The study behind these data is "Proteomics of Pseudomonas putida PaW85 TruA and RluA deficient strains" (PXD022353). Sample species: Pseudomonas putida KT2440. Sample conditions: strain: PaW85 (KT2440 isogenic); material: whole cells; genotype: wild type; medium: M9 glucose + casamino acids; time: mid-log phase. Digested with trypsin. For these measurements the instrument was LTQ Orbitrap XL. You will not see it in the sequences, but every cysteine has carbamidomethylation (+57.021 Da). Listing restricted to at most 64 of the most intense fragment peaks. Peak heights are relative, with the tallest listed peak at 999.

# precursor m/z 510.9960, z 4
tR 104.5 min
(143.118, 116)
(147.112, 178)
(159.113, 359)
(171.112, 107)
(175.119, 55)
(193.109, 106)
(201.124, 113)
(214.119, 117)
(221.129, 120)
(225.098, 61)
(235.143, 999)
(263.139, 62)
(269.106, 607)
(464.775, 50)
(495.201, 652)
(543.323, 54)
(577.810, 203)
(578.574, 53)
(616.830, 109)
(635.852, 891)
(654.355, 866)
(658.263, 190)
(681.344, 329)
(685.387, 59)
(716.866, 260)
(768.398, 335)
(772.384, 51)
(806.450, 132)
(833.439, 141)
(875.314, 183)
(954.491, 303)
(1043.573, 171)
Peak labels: y6 at 654.355, b4 at 495.201, b2 at 269.106, y7 at 768.398, y9 at 954.491, b5 at 658.263, b7 at 875.314, y1 at 147.112, int. VN at 214.119, y2-NH3 at 201.124
Rank 1: HMPEYCGVISVNPTTHAK (0.90)
Modified residues: only the fixed ones; Molecular formula: C88H137N25O27S2; Calculated mass: 2039.9557 Da; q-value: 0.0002; Measured neutral mass: 2039.955 Da; Residues whose order the peaks leave open: H1-M2, P3-E4, C6-G7, V8-I9, S10-V11, P13-A17